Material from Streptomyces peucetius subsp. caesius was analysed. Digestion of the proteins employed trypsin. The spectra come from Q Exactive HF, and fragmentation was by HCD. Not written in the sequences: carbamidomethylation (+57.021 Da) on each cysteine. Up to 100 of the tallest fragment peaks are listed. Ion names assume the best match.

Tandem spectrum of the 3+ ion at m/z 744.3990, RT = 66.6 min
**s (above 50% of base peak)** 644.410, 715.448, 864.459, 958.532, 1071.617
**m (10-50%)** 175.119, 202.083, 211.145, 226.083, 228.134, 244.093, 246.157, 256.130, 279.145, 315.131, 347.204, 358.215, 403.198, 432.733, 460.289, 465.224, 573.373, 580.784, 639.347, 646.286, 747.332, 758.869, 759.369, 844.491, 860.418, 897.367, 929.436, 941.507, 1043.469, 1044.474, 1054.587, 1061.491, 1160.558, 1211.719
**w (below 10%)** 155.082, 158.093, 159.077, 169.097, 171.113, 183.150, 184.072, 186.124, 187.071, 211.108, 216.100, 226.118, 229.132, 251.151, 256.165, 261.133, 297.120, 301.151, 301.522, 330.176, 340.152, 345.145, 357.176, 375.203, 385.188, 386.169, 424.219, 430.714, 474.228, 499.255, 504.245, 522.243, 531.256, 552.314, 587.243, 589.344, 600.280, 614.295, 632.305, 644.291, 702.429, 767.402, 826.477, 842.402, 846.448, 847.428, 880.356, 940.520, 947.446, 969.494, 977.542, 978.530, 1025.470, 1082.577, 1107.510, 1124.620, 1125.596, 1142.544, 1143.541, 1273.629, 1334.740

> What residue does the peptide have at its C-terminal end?
R, that is, arginine.

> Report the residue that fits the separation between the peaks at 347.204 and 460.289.
The gap equals 113.085 and corresponds to leucine or isoleucine (L/I), which has a residue mass of 113.084.

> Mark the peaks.
958.532: y9, 715.448: y7, 644.410: y6, 1071.617: y10, 460.289: y4, 573.373: y5, 747.332: b8, 1061.491: b11, 844.491: y8, 347.204: y3, 244.093: internal-NE, 175.119: y1, 929.436: b10-H2O, 1160.558: b12, 860.418: b9, 1044.474: b11-NH3, 941.507: y9-NH3, 315.131: internal-NEA, 1054.587: y10-NH3, 228.134: a3, 246.157: y2, 202.083: internal-SN, 256.130: b3, 403.198: b4, 226.083: internal-NE-H2O, 357.176: internal-LNE, 216.100: internal-NE-CO, 632.305: b7, 842.402: b9-H2O, 375.203: a4, 1143.541: b12-NH3, 171.113: a2, 947.446: b10, 385.188: b4-H2O, 159.077: internal-TG, 531.256: internal-PGFTGA, 330.176: y3-NH3, 386.169: internal-NEAA, 504.245: b5, 1142.544: b12-H2O, 940.520: y9-H2O, 826.477: y8-H2O, 187.071: internal-AD, 158.093: y1-NH3, 614.295: b7-H2O, 256.165: internal-AAL, 184.072: internal-SN-H2O, 301.151: internal-SNV, 229.132: y2-NH3, 155.082: internal-PG, 297.120: internal-NEA-H2O

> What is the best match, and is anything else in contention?
TPGFTGADLSNVLNEAALLTAR - firm

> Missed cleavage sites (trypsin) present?
There are none.

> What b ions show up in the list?
b3, b4, b5, b7, b8, b9, b10, b11 and b12.

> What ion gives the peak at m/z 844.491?
The m/z 844.491 peak is y8, meaning the last 8 residues (EAALLTAR), charge 1+.